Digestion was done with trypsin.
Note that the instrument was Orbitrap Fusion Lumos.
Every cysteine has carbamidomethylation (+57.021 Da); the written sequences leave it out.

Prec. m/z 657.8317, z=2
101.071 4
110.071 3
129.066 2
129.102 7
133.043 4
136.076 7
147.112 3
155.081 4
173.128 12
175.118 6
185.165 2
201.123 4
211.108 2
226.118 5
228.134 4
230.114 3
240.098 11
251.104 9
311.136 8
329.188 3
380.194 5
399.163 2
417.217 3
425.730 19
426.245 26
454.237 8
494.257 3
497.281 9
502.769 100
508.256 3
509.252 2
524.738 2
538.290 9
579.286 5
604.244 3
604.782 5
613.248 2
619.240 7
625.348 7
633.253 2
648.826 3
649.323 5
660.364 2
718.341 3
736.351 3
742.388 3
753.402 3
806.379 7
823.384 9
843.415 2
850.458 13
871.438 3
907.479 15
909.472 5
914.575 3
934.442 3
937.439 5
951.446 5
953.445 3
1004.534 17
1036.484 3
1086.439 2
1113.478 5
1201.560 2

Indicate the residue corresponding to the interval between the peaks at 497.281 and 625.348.
The two peaks differ by 128.067; this matches glutamine (Q), residue mass 128.059.

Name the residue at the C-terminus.
Arginine, written R.

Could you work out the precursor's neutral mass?
1313.649 Da [(m/z − 1.00728) × 2].

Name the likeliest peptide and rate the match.
[Gln->pyro-Glu]-QQAPGPQQAPGPR
Posterior probability: 0.99

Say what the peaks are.
imm(Q) = 101.071 | int. PG = 155.081 | y1 = 175.118 | int. PQ = 226.118 | b2 = 240.098 | b3 = 311.136 | y3 = 329.188 | int. PGPQ = 380.194 | y8-NH3^2+ = 417.217 | y8^2+ = 425.730 | y4 = 426.245 | y9^2+ = 454.237 | y10-NH3^2+ = 494.257 | y5 = 497.281 | y10^2+ = 502.769 | int. PGPQQ = 508.256 | y11^2+ = 538.290 | int. PGPQQA = 579.286 | y6 = 625.348 | precursor-H2O^2+ = 648.826 | precursor-NH3^2+ = 649.323 | y7 = 753.402 | y8 = 850.458 | y9 = 907.479 | y10 = 1004.534

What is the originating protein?
Y-box-binding protein 2 (YBX2, Q9Y2T7), residues 330 to 342.

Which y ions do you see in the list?
y1, y3, y4, y5, y6, y7, y8, y9, y10 and y11.

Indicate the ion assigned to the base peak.
For m/z 502.769, the assignment is y10^2+: the last 10 residues (PGPQQAPGPR), charge 2+.

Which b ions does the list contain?
b2 and b3.